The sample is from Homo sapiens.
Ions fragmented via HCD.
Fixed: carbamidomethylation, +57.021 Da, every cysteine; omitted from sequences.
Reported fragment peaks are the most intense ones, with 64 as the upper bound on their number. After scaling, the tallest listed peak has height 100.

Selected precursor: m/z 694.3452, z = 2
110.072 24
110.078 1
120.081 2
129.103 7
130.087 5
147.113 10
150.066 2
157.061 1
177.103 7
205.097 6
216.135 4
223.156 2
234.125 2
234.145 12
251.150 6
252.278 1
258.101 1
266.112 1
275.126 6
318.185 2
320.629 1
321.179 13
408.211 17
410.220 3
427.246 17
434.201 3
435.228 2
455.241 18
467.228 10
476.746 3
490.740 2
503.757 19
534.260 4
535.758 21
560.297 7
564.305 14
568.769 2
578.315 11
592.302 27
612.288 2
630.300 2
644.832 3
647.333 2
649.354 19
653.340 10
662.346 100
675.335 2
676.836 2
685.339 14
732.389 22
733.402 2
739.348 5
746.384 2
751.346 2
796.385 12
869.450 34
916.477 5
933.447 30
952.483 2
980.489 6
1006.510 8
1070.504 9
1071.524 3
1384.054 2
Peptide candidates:
1. GFLHHM[+15.9949]AGLSSSK - 99%
Explained intensity: 90%; Bonds covered: 11 of 12; Protein match: Polymerase delta-interacting protein 3 (POLDIP3, Q9BY77); Order not fixed by the main ion series: G1-F2
Ions assigned: 147.113 = y1 +K, 234.145 = y2 +S, 321.179 = y3 +S, 408.211 = y4 +S, 578.315 = y6 +GL, 649.354 = y7 +A, 796.385 = y8 +M[+15.9949], 933.447 = y9 +H, 467.228 = y9 2+, 1070.504 = y10 +H, 535.758 = y10 2+, 205.097 = b2 +GF, 318.185 = b3 +L, 455.241 = b4 +H, 592.302 = b5 +H, 434.201 = b8 2+ +M[+15.9949]AG, 980.489 = b9 +L, 490.740 = b9 2+, 534.260 = b10 2+ +S, 129.103 = y1-H2O, 130.087 = y1-NH3, 216.135 = y2-H2O, 732.389 = y8-CH4SO, 869.450 = y9-CH4SO, 435.228 = y9-CH4SO 2+, 1006.510 = y10-CH4SO, 503.757 = y10-CH4SO 2+, 675.335 = b6-CH4SO, 916.477 = b9-CH4SO, 568.769 = b11-H2O 2+, 612.288 = b12-H2O 2+, 177.103 = a2, 427.246 = a4, 564.305 = a5, 952.483 = a9, 662.346 = prec-CH4SO 2+, 685.339 = prec-H2O 2+, 223.156 = LH-CO internal, 251.150 = LH internal, 275.126 = HH internal, 110.072 = H immonium, 120.081 = F immonium